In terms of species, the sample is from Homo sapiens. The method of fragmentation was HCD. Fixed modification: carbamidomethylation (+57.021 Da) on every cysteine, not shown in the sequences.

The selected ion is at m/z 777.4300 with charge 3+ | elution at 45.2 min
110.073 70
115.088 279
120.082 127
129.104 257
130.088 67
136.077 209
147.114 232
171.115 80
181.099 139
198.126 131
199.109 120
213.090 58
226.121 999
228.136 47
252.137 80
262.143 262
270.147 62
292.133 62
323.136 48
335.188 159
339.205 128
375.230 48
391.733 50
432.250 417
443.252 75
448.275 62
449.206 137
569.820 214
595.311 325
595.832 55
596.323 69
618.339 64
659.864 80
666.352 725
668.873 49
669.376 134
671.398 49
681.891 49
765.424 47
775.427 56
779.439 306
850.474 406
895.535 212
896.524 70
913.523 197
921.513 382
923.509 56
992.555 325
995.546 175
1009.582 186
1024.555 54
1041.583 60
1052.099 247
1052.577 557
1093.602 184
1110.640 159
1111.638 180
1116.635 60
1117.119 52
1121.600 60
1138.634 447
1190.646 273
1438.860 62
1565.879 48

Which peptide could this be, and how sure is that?
GLNVMRIINEPTAAAIAYGLDK - very strong

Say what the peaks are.
| m/z | ion |
|---|---|
| 129.104 | y1-H2O |
| 130.088 | y1-NH3 |
| 136.077 | immonium Y |
| 147.114 | y1 |
| 171.115 | b2 |
| 252.137 | PTA-H2O internal |
| 262.143 | y2 |
| 270.147 | PTA internal |
| 292.133 | AYG internal |
| 375.230 | y3 |
| 432.250 | y4 |
| 449.206 | YGLD internal |
| 595.311 | y5 |
| 595.832 | y12++ |
| 666.352 | y6 |
| 779.439 | y7 |
| 850.474 | y8 |
| 921.513 | y9 |
| 992.555 | y10 |
| 1093.602 | y11 |
| 1190.646 | y12 |

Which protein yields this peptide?
Endoplasmic reticulum chaperone BiP (HSPA5, P11021), residues 192 to 213.